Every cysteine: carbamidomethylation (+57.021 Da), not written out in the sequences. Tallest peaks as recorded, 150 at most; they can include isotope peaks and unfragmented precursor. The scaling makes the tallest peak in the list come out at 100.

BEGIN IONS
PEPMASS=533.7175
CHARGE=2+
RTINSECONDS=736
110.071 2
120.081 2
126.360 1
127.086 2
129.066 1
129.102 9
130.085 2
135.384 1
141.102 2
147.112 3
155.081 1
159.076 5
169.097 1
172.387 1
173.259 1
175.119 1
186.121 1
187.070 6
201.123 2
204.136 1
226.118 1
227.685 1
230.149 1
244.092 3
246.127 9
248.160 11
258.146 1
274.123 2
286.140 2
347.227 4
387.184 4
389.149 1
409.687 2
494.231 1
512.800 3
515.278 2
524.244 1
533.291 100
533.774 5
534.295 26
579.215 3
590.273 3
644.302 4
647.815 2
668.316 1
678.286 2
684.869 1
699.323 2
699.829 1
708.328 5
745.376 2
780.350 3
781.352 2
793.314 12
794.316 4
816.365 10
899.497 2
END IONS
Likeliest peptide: CLDVDECR [0.45]; else CIDVDECR [0.45]
The I/L forms fit the peaks equally well.
Annotated peaks for the first candidate:
| m/z | ion |
|---|---|
| 793.314 | y6+ |
| 246.127 | a2+ |
| 794.316 | y6+ 13C |
| 579.215 | y4+ |
| 678.286 | y5+ |
| 274.123 | b2+ |
| 389.149 | b3+ |
| 175.119 | y1+ |

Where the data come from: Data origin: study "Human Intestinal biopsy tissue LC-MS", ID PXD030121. Sample source (organism): Homo sapiens. Sample conditions: material: colon biopsy tissue; clinical group: severe ulcerative colitis; treatment: none (no infliximab history). The digesting enzyme was trypsin. Which instrument and fragmentation? Orbitrap Exploris 480 and HCD.